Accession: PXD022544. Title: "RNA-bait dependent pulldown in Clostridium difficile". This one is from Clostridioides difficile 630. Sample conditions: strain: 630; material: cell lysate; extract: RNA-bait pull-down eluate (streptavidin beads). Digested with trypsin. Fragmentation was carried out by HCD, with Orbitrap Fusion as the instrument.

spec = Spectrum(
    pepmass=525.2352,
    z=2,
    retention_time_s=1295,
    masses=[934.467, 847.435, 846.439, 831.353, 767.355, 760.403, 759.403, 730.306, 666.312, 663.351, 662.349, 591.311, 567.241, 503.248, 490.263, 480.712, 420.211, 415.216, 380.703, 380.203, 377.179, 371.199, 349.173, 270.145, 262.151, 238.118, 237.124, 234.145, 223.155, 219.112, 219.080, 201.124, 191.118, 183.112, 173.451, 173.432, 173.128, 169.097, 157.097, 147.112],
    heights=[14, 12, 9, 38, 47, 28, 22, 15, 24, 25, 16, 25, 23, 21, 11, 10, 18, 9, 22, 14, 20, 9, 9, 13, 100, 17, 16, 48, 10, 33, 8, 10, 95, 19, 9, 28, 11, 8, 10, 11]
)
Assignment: AFTYM(+15.99)ADSK
Estimated confidence: almost certain, 99%
Formula: C46H68N10O16S
Error: +2.2 ppm
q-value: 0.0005
Protein match: Phosphate butyryltransferase (Phosphotransbutyrylase) (ptb1, Q189Q9)
Location: 256-264
Protein's organism: Clostridioides difficile
Measured neutral mass: 1048.456 Da
Residues whose order the peaks leave open: A1-F2
Fragment ions: 147.11 y1; 191.12 a2; 219.11 b2; 234.15 y2; 349.17 y3; 420.21 y4; 480.71 y8-18^2+; 503.25 y5-64; 567.24 y5; 666.31 y6-64; 730.31 y6; 767.36 y7-64; 831.35 y7